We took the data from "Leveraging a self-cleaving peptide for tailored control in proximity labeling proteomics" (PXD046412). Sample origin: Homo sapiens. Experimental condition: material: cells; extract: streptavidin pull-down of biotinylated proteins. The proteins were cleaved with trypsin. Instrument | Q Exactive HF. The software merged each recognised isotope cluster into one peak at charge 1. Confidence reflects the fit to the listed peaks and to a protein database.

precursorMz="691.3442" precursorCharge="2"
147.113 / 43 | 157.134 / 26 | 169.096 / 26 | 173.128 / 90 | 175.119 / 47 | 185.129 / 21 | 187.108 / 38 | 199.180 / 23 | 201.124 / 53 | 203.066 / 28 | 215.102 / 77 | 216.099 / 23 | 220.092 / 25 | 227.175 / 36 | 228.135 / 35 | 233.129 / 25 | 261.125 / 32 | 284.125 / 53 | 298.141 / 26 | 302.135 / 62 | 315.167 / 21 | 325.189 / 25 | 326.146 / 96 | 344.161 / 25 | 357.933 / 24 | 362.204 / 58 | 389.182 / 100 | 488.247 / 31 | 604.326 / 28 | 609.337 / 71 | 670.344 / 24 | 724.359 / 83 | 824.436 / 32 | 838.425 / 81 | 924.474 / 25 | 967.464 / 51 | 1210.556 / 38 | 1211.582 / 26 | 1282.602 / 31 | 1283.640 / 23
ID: VDSLEFSLESQK (prob. 0.99)
Modified residues: none | Molecular formula: C60H96N14O23 | Monoisotopic mass: 1380.6773 Da | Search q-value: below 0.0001 | Species: Homo sapiens | Neutral mass: 1380.674 Da | Residues the ladder does not order: F6-S7, L8-E9, S10-Q11
What each peak is:
  838.43 y7
  215.10 b2
  302.14 b3
  362.20 y3
  284.13 b3-H2O
  967.46 y8
  147.11 y1
  187.11 a2
  1282.60 y11
  604.33 y5